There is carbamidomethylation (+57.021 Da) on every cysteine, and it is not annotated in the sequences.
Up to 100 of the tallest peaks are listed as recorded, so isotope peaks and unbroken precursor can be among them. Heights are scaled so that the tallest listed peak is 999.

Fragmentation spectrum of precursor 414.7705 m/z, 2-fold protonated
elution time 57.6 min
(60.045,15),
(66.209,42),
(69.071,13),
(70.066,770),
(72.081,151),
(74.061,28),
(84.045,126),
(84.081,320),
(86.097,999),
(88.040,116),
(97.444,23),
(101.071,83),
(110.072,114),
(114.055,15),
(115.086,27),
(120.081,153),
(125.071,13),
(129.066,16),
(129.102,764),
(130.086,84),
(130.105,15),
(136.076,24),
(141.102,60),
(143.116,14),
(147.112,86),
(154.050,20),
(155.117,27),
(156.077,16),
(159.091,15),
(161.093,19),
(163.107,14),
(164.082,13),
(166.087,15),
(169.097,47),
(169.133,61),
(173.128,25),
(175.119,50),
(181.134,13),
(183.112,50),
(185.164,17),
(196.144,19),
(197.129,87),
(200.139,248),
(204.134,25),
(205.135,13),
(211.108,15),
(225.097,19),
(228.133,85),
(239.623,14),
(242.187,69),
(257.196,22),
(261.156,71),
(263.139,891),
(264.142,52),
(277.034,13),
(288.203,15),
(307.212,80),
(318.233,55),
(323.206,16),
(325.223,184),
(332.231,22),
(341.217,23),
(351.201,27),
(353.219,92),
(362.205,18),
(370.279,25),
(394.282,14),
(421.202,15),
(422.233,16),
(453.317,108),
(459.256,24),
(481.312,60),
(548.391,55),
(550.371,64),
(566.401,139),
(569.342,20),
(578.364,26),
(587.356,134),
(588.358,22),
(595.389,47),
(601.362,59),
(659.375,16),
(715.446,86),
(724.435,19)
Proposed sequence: LKKPVPF [0.98]
Modified residues: none; Theoretical neutral mass: 827.5269 Da; Explained intensity: 58%; Residues the ladder does not order: none
Annotation:
imm(P) 70.066
imm(V) 72.081
imm(K-NH3) 84.081
imm(L/I) 86.097
imm(F) 120.081
y1 166.087
int. PV-CO 169.133
int. PV 197.129
b2 242.187
int. KK 257.196
y2 263.139
y2 13C 264.142
int. KPV 325.223
b6^2+ 332.231
y3 362.205
b3 370.279
int. KKPV 453.317
y4 459.256
b5-H2O 548.391
b5 566.401
y5 587.356
y5 13C 588.358
y6 715.446

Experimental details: The peptides result from digestion with trypsin. The instrument was Q Exactive Plus.